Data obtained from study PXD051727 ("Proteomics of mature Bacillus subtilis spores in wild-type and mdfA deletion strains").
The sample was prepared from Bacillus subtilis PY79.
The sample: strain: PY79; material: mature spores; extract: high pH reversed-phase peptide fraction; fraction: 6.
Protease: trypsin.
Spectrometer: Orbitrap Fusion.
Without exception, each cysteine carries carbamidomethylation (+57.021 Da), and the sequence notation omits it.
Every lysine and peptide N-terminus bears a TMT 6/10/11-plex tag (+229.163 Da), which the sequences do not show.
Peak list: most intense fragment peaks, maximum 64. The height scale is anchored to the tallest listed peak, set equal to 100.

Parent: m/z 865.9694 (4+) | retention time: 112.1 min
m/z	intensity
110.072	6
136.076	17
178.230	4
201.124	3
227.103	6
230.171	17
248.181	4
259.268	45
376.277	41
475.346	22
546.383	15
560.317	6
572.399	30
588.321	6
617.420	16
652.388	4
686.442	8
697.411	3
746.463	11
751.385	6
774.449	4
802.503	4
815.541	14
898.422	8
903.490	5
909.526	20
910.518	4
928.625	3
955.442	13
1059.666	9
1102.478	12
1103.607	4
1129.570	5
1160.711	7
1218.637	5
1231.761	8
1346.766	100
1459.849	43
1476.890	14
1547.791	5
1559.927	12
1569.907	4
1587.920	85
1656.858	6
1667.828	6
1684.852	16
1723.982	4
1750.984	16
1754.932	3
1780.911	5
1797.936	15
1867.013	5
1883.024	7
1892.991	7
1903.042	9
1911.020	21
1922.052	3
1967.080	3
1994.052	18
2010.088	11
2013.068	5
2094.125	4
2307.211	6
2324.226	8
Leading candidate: IKDLMTADLQYCTVLDNVYEAAVK
How sure: 99%
Competing matches: nothing close
PTMs: only the fixed ones | Molecular formula: C146[13C]12H257N32[15N]3O46S2 | Monoisotopic mass: 3459.8602 Da | Error: -3.4 ppm | Share of listed intensity explained: 46% | Backbone bonds with an ion: 14 of 23 | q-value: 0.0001 | Source protein: Uncharacterized protein YlbB (ylbB, O34682) | Location: 4-27 | Organism: Bacillus subtilis | Order taken from the database: I1-D3, D8-Q10, T13-V18
Fragment ions: b10 (1587.920), y1 (376.277), y2 (475.346), b12 (1911.020), y6 (909.526), b13-H2O (1994.052), immonium Y (136.076), cleaved tag (230.171), y4 (617.420), b11 (1750.984), y3 (546.383), b3 (815.541), a10 (1559.927), y5 (746.463), b5 (1059.666), b7 (1231.761), b6 (1160.711), a12 (1883.024), b12-H2O (1892.991), b17-NH3++ (1218.637), b15-H2O++ (1103.607), b14-NH3 (2094.125), b10-H2O (1569.907), b4 (928.625), internal TV (201.124)